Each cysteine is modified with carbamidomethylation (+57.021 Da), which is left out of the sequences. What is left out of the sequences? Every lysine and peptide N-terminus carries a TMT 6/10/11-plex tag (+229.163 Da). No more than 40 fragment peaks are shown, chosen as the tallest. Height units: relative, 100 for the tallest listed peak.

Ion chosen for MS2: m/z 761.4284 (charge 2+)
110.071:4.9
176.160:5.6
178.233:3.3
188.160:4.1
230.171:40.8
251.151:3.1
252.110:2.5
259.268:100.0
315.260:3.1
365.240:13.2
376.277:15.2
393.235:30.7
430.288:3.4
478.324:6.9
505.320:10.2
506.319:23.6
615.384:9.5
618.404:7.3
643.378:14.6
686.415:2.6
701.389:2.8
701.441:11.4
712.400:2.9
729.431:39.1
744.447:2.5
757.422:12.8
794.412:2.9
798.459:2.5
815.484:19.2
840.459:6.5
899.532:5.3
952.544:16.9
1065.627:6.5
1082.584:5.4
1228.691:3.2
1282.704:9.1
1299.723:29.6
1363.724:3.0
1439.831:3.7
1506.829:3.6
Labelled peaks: y1 +K 376.277, y2 +E 505.320, y3 +I 618.404, b1 +Y 393.235, b2 +L 506.319, b3 +H 643.378, b4 +N 757.422, y4-CH4SO 701.441, y5-CH4SO 815.484, y6-CH4SO 952.544, y7-CH4SO 1065.627, b5-CH4SO 840.459, b7-CH4SO 1082.584, a1 365.240, a2 478.324, a3 615.384, a4 729.431, Imm-H 110.071, whole tag 230.171
Possible sequences:
1) YLHNM[Oxidation]IEK | 0.99
Modified residues: oxidation on M5
Calculated monoisotopic mass: 1520.8427 Da
Error: -0.3 ppm
Cleavages seen: 7 of 7
Protein: Uncharacterized oxidoreductase YvaG (yvaG, O32229)
Location: 124-131
Neutral mass: 1520.842 Da
Residues the ladder does not order: none

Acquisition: The sample was sourced from Bacillus subtilis PY79. Recorded for this sample: strain: PY79; material: mature spores; extract: high pH reversed-phase peptide fraction; fraction: 4. Proteins were cut into peptides with trypsin. These spectra were measured on Orbitrap Fusion.